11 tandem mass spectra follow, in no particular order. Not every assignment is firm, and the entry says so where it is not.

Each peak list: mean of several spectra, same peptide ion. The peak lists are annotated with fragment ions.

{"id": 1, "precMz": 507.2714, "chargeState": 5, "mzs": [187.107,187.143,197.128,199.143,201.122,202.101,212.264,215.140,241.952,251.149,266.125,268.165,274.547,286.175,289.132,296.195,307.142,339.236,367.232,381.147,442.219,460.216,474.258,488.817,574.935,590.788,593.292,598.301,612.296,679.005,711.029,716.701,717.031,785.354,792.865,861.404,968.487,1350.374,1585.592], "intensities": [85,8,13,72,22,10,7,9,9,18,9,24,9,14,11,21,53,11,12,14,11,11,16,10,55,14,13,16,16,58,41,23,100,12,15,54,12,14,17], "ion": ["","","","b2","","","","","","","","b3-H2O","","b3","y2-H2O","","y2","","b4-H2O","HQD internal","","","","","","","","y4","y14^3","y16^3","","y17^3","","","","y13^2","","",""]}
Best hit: VVSVLTVLHQDW(+15.99)LNGKEYKC(+57.02)K [0.75] or VVSVLTVLH(+15.99)QDWLNGKEYKC(+57.02)K [0.10]
Localization is not certain.

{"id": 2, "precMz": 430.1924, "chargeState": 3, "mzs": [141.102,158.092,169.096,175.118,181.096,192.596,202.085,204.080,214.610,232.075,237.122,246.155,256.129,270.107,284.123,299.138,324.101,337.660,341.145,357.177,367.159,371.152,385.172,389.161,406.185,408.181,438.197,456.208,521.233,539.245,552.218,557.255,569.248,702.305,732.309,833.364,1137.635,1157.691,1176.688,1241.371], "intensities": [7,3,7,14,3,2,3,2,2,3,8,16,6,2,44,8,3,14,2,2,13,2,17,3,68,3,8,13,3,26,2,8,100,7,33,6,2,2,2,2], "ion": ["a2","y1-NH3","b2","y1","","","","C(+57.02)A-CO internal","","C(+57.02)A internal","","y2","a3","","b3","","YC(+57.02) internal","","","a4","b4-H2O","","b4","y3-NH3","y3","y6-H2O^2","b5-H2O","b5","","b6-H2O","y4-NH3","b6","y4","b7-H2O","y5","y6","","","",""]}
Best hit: PADTATYYC(+57.02)AR [0.99]
Formula: C55H81N15O19S

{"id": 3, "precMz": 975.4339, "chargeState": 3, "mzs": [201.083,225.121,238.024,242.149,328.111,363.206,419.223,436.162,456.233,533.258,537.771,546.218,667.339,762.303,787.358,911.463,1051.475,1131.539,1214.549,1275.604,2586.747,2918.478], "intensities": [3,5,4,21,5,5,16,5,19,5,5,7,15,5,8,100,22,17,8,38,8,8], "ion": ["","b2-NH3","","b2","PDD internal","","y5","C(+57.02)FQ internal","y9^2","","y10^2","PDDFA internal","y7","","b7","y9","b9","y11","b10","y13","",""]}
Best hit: LQPDDFATYYC(+57.02)FQGSGYPFTFGGGTK [0.90]
Formula: C136H182N30O41S

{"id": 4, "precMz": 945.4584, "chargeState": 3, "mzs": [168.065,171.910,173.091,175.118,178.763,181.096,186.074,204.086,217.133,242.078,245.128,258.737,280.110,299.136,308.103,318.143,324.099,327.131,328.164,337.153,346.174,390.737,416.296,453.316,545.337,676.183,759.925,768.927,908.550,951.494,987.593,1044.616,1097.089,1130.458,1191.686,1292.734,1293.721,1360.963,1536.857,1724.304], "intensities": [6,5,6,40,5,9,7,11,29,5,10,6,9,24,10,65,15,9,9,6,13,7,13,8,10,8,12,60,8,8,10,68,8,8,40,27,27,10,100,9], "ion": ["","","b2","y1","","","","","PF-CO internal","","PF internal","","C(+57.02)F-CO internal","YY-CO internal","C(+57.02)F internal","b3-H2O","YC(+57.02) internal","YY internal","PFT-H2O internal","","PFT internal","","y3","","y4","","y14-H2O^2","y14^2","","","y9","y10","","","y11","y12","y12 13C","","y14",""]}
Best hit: ATYYC(+57.02)FQGSGYPFTFGGGTKVEIKR [0.90]
Formula: C131H188N32O37S

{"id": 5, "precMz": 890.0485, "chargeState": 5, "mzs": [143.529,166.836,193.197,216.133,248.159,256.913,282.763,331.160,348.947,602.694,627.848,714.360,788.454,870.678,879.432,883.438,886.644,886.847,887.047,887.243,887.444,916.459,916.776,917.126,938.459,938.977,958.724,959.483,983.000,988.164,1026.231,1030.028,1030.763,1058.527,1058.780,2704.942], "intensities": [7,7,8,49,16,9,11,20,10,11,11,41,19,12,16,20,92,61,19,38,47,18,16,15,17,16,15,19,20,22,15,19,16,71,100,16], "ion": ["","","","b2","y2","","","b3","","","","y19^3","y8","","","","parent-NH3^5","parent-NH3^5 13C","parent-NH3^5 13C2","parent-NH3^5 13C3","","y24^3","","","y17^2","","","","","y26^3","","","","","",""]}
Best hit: SKDSTYSLSSTLTLSKADYEKHKVYAC(+57.02)EVTHQGLSSPVTK [0.60] or something unlisted [0.40]

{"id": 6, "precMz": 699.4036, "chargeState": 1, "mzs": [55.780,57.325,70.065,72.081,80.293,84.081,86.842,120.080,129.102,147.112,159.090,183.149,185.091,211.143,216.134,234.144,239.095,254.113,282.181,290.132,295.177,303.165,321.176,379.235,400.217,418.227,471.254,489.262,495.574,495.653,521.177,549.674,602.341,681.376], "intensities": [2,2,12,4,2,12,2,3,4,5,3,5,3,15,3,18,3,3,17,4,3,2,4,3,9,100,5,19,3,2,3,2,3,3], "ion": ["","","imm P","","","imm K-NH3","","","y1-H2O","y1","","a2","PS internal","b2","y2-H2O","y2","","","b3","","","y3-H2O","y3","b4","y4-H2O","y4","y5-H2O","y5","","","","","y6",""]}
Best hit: PLAPSSK [0.99]
Formula: C31H54N8O10

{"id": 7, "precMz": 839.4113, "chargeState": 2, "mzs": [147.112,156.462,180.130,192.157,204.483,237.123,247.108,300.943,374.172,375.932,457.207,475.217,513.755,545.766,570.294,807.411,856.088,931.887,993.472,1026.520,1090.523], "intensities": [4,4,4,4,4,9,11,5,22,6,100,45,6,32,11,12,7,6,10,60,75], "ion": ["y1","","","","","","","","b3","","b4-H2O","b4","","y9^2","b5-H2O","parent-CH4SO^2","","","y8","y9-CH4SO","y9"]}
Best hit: Q(-17.03)VYTLPPSREEM(+15.99)TK [0.80] or Q(-17.03)VYTLPP(+15.99)SREEMTK [0.05]
Localization is not certain.

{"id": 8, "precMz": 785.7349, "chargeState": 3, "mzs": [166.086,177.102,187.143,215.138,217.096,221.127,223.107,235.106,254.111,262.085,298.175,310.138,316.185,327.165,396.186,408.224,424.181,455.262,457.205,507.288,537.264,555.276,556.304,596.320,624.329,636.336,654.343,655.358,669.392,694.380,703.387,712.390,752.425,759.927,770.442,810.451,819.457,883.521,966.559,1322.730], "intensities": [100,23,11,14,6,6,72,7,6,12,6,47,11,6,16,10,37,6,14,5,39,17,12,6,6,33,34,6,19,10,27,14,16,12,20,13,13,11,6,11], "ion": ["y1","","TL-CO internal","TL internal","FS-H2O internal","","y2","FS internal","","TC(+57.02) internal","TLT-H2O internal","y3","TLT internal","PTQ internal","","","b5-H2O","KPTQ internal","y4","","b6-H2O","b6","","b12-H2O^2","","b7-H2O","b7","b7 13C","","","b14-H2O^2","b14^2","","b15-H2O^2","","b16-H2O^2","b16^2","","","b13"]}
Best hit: ESGPALVKPTQTLTLTC(+57.02)TFSGF [0.90]
Formula: C105H167N25O34S

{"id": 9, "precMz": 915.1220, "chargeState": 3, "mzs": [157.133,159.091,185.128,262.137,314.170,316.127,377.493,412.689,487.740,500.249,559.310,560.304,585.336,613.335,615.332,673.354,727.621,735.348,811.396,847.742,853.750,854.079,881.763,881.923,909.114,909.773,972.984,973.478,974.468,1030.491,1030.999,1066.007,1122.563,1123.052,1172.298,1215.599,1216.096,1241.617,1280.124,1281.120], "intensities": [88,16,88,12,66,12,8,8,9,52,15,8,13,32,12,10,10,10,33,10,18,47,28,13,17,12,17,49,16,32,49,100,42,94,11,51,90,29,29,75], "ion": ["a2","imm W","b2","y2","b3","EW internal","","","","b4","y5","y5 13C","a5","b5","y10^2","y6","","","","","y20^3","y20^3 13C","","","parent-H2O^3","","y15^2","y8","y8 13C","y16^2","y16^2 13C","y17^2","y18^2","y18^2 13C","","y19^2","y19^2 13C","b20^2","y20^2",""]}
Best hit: ALEWLADIWWDDKKHYNPSLKD [0.99]
Formula: C129H183N31O36

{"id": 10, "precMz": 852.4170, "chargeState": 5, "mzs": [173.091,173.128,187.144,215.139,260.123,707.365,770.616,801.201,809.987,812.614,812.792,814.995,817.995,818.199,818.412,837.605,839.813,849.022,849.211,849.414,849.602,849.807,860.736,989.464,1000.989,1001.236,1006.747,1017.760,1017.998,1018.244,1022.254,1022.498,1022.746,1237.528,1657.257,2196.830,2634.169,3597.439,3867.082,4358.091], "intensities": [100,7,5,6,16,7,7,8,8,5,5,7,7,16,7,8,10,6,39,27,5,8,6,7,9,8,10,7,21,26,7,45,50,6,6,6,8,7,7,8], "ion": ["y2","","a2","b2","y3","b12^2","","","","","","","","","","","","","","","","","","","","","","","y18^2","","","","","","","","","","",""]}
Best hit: LTVDKSRWQQGNVFSC(+57.02)SVMHEALH(+15.99)NHYTQKSLSLSPG [0.25] or LTVDKSRWQQGNVFSC(+57.02)SVMHEALHNH(+15.99)YTQKSLSLSPG [0.25] or LTVDKSRWQQGNVFSC(+57.02)SVMH(+15.99)EALHNHYTQKSLSLSPG [0.10] or something unlisted [0.40]
Localization is not certain.

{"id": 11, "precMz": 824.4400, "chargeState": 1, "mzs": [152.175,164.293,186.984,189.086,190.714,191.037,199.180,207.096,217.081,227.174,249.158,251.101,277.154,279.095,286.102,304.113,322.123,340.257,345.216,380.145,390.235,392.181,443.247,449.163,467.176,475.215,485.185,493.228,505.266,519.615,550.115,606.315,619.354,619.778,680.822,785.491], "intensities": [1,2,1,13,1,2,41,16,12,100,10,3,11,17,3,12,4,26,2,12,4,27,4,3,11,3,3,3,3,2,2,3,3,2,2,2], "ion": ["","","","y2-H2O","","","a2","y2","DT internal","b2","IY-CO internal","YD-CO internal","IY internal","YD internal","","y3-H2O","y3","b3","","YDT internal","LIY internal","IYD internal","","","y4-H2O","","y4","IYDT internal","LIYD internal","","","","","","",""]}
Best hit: LLIYDTS [0.99]
Formula: C38H61N7O13

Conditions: Fragmentation | HCD.